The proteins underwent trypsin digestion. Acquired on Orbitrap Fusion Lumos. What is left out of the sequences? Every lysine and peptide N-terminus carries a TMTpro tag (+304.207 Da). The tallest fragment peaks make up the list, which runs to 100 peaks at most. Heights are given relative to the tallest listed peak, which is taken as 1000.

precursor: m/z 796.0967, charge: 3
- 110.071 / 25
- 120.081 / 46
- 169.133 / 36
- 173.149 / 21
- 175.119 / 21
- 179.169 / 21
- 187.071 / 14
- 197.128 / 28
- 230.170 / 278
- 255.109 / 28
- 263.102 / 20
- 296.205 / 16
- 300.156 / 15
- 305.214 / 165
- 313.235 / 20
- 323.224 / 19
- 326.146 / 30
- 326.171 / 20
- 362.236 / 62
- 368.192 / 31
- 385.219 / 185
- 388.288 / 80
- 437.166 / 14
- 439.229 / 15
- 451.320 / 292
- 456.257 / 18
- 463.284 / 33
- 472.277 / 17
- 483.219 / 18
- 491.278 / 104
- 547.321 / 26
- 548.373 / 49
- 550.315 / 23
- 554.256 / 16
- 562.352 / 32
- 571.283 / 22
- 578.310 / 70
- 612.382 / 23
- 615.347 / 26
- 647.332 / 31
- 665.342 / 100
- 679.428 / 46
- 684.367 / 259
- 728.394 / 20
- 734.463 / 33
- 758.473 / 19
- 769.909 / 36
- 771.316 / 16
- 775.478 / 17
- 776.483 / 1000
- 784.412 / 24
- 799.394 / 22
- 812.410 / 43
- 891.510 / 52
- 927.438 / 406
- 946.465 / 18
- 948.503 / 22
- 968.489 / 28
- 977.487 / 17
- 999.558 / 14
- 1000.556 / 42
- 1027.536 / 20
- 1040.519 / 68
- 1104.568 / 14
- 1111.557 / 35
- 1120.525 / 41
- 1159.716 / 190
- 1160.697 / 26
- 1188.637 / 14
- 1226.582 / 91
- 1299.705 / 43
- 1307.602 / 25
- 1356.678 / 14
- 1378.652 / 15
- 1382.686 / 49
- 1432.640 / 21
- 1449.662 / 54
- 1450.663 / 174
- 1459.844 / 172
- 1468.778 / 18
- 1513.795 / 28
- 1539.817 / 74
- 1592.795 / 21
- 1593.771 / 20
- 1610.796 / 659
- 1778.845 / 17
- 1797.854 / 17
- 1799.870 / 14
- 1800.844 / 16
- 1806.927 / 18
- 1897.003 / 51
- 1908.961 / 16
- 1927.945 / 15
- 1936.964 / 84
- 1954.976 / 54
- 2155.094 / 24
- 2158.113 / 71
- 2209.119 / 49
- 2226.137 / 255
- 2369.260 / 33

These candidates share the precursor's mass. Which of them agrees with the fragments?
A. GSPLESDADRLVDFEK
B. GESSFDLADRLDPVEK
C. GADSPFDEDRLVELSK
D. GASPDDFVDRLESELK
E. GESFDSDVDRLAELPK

Candidate B: GESSFDLADRLDPVEK.

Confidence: 99%
Annotation:
imm F	120.081
int(PV-CO)	169.133
int(AD)	187.071
int(PV)	197.128
int(FD)	263.102
int(DLA)	300.156
intact tag	305.214
int(LDP)	326.171
b1	362.236
int(DRL)	385.219
int(SSFD)	437.166
y1	451.320
int(LADR)	456.257
a2	463.284
b2	491.278
a3	550.315
y2-H2O	562.352
b3	578.310
b4-H2O	647.332
b4	665.342
y3	679.428
y4-H2O	758.473
y4	776.483
a5	784.412
b5	812.410
y5	891.510
b6	927.438
y14++	948.503
b15++	968.489
b7	1040.519
b8	1111.557
y7	1160.697
b9	1226.582
b10	1382.686
y10	1459.844
b12-H2O	1592.795
b12-NH3	1593.771
b12	1610.796
b14	1806.927